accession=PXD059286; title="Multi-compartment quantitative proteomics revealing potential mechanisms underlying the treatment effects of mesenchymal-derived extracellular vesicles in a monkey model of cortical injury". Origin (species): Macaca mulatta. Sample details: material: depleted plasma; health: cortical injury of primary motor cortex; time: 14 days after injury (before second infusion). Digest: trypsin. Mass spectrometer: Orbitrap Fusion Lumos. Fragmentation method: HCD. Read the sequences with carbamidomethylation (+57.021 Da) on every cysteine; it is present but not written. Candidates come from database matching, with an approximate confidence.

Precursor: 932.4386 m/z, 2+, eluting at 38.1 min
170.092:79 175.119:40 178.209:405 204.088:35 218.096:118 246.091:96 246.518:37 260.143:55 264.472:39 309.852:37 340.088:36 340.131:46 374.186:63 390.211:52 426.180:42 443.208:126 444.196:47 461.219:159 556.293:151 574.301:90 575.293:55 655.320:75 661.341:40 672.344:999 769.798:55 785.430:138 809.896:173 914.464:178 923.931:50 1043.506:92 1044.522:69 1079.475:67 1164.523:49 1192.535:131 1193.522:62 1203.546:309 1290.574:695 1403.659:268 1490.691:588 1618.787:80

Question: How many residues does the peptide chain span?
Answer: Number of residues: 16.

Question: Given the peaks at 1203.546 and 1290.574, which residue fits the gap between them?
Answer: The interval measures 87.028 and matches serine (S), residue mass 87.032.

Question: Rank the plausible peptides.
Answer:
#1 NMKSISCEEIPGQQSR	firm, 99%

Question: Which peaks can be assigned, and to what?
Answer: 175.119 -> y1 +R, 390.211 -> y3 +QS, 575.293 -> y5 +GQ, 672.344 -> y6 +P, 785.430 -> y7 +I, 914.464 -> y8 +E, 1043.506 -> y9 +E, 1203.546 -> y10 +C, 1290.574 -> y11 +S, 1403.659 -> y12 +I, 1490.691 -> y13 +S, 1618.787 -> y14 +K, 809.896 -> y14²⁺, 246.091 -> b2 +NM, 374.186 -> b3 +K, 461.219 -> b4 +S, 574.301 -> b5 +I, 661.341 -> b6 +S, 1192.535 -> b10, 655.320 -> y6-NH3, 443.208 -> b4-H2O, 444.196 -> b4-NH3, 556.293 -> b5-H2O, 218.096 -> a2, 923.931 -> prec-NH3²⁺, 260.143 -> int. MK

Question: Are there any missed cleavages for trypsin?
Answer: Missed cleavage count: 1; located after K3.

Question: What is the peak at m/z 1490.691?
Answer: The signal at m/z 1490.691 is annotated y13: the last 13 residues (SISCEEIPGQQSR), charge 1+.